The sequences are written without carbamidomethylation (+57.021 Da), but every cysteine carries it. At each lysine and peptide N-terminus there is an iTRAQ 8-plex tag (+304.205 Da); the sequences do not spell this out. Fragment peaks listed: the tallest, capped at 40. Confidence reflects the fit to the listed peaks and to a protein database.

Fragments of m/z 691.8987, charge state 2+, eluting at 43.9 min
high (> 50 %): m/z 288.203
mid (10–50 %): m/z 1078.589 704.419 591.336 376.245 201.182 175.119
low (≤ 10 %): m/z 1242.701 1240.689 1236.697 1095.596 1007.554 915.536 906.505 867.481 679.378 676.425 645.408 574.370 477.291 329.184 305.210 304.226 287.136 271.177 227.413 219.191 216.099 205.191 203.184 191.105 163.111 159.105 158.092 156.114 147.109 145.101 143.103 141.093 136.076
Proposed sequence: ATNIYLDLR (prob. 99%)
PTMs: only the fixed ones
Explained intensity: 73%
Cleavages seen: 7 of 8
Neutral mass: 1381.783 Da
Peak assignments:
288.20  y2+
175.12  y1+
1078.59  b7-NH3+
591.34  b3+
376.25  b1+
704.42  b4+
136.08  imm. Y
271.18  y2-NH3+
1007.55  y8+
158.09  y1-NH3+
906.51  y7+
867.48  b5+
679.38  y5+
1095.60  b7+
305.21  intact tag
676.43  a4+
329.18  internal TNI
216.10  internal TN
477.29  b2+

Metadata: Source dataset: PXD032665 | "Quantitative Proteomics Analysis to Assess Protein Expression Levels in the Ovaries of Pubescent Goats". Taxonomy: Capra hircus. Sample conditions: strain: Anhui white goat; material: ovary; itraq mix: prepubertal and pubertal ovaries. Protein cleavage by trypsin. MS instrument: Q Exactive HF.